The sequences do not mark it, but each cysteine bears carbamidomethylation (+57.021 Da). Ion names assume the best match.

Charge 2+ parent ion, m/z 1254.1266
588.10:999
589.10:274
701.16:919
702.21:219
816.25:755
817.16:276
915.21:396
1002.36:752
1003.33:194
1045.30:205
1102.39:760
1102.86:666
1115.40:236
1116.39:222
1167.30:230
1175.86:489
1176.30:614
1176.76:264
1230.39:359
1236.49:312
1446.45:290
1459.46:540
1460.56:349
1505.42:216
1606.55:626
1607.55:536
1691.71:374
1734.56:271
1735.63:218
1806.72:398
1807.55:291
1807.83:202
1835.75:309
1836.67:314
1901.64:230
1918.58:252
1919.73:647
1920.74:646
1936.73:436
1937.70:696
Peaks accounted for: 588.10 = y5+, 589.10 = y5+ 13C, 701.16 = y6+, 702.21 = y6+ 13C, 816.25 = y7+, 817.16 = y7+ 13C, 915.21 = y8+, 1002.36 = y9+, 1003.33 = y9+ 13C, 1045.30 = y19-H2O++ or y19-NH3++, 1102.39 = y20++, 1115.40 = y10+, 1176.30 = y21++, 1230.39 = y11+, 1459.46 = y13+, 1460.56 = y13+ 13C, 1505.42 = b14+, 1606.55 = y14+, 1607.55 = y14+ 13C, 1691.71 = b16+, 1734.56 = y15+, 1735.63 = y15+ 13C, 1806.72 = b17+, 1807.55 = b17+ 13C, 1835.75 = y16+, 1836.67 = y16+ 13C, 1901.64 = b18-H2O+, 1919.73 = b18+, 1920.74 = b18+ 13C, 1936.73 = y17+
Peptide matches:
- GVFPAVTTQFNDDLSVDLPSTQR 0.99
Modified residues: none
Theoretical neutral mass: 2506.2340 Da
Error: +1.9 ppm
Intensity explained: 79%
Bonds covered: 14 of 22
Residues whose order the peaks leave open: G1-V2, P4-V6, N11-D12, P19-R23

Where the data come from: The specimen is from Rhizobium cf. leguminosarum. Sample details: material: whole cell lysate; treatment: sulfoquinovose. Proteins were cut into peptides with trypsin. Fragmentation by CID; spectra measured on LTQ Orbitrap Elite. Low-resolution MS/MS; allow 0.5 m/z on fragment masses.